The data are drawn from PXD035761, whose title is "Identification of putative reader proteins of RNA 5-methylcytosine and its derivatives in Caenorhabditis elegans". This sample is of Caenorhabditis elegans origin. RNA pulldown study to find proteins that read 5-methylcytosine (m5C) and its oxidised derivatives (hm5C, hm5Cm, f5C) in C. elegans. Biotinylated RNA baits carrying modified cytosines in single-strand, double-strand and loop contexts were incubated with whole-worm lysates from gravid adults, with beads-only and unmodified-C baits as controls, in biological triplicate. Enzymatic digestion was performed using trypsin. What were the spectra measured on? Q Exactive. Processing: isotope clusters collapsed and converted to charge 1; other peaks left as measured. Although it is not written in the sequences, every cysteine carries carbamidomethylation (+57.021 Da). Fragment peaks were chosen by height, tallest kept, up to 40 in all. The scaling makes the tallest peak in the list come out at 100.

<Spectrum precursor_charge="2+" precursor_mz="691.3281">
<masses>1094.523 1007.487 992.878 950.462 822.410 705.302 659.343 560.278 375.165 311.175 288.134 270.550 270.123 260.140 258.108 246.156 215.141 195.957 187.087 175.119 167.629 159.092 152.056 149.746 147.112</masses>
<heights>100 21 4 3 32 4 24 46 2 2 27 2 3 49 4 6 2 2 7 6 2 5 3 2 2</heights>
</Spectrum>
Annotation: 1094.523 is y9 | 260.140 is a2 | 822.410 is y6 | 288.134 is b2 | 1007.487 is y8 | 159.092 is Imm-W | 950.462 is y7 | 270.123 is b2-18 | 375.165 is b3 | 147.112 is y1
Interpretation: WTSGQWMTEKK
Estimated confidence: highly likely
Monoisotopic mass: 1380.6496 Da | Bonds covered: 5 of 10 | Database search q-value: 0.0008 | Organism: Caenorhabditis elegans | Cleavage: one end was not made by the enzyme | Order not shown by the fragments: W1-T2, W6-K10